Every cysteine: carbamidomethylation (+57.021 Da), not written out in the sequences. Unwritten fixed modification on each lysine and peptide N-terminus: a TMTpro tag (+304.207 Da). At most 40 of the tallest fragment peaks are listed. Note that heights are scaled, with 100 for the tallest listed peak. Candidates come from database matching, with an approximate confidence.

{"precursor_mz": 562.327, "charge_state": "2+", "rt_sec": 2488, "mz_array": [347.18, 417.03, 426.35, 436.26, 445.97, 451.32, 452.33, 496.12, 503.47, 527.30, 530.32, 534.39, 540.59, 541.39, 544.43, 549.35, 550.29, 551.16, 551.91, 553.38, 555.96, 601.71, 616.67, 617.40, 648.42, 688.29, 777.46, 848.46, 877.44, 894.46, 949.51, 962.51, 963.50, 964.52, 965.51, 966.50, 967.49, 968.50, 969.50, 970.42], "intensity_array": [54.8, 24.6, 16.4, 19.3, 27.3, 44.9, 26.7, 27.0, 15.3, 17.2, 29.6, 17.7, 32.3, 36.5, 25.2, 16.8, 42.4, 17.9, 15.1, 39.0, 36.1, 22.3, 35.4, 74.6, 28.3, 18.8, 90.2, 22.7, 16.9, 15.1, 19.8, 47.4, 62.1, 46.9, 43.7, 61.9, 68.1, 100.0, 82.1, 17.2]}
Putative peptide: MLVEATR
Est. probability: 0.98
Could also be: none
Molecular formula: C42[13C]7H87N11[15N]2O14S
Intensity explained: 21%
Bonds covered: 6 of 6
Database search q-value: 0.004
Protein match: Telomeric repeat-binding factor 2-interacting protein 1 (TERF2IP, Q9NYB0)
Taxon: Homo sapiens
Stretches of unproven order: none
Marked peaks: 777.46 b4+, 347.18 y3+, 553.38 parent-H2O++, 648.42 b3+, 848.46 b5+, 949.51 b6+, 436.26 b1+, 688.29 y6+, 549.35 b2+

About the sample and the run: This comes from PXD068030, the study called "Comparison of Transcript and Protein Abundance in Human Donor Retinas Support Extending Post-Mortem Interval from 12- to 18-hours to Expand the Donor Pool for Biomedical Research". The sample comes from Homo sapiens. Conditions of this sample: material: retina (macular punch inferior to fovea); mixed in multiplex: post-mortem interval 12 h and 18 h, 7 donors; fraction: high pH fraction 22% acetonitrile. Digestion: trypsin. Measured on Orbitrap Eclipse (CID). Fragment tolerance: 0.5 m/z.